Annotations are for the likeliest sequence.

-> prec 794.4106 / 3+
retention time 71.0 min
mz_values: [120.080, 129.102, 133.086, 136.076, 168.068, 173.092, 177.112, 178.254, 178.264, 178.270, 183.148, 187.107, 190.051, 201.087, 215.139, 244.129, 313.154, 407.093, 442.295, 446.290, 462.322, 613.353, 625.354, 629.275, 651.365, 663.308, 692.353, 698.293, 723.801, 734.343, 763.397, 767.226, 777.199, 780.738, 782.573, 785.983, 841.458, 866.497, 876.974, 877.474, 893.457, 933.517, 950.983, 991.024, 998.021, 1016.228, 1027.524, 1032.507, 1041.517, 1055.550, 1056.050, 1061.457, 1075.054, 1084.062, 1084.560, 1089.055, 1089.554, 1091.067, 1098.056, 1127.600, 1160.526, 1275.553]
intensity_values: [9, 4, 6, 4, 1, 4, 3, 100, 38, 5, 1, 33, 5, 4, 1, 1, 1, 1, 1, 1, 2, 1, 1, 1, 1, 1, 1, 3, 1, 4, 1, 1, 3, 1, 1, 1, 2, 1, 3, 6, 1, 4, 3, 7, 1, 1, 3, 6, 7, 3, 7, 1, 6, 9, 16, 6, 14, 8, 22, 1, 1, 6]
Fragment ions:
136.076 → Y immonium
173.092 → a2
187.107 → y2
201.087 → b2
244.129 → a3
629.275 → b6
841.458 → y14++
876.974 → y15++
877.474 → y15++ isotope
933.517 → y16++
950.983 → b17-H2O++
991.024 → y17++
1032.507 → b18-H2O++
1041.517 → b18++
1055.550 → y18++
1056.050 → y18++ isotope
1089.055 → b19-H2O++
1089.554 → b19-NH3++
1091.067 → y19++
1098.056 → b19++
Top candidate: EAAEDIAYQLSRSRNITYLPA
Estimated confidence: 90%
Mods: none; Chemical formula: C104H165N29O35; Precursor error: +3.2 ppm; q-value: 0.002; Protein match: Prohibitin 1 (PHB1, P35232); Residues: 242-262; Organism: Homo sapiens; Order not shown by the fragments: E1-A2, Y8-Y18, P20-A21

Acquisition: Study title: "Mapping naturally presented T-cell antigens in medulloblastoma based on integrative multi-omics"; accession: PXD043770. The sample under study is from Homo sapiens. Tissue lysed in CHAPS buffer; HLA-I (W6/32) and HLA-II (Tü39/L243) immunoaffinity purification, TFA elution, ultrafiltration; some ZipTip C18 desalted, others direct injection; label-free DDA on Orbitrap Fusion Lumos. The sample: material: brain tumor tissue; clinical group: medulloblastoma; extract: HLA class II immunoprecipitation (Tü39 and L243). The samples were not digested with a protease. Setup: Orbitrap Fusion Lumos, HCD.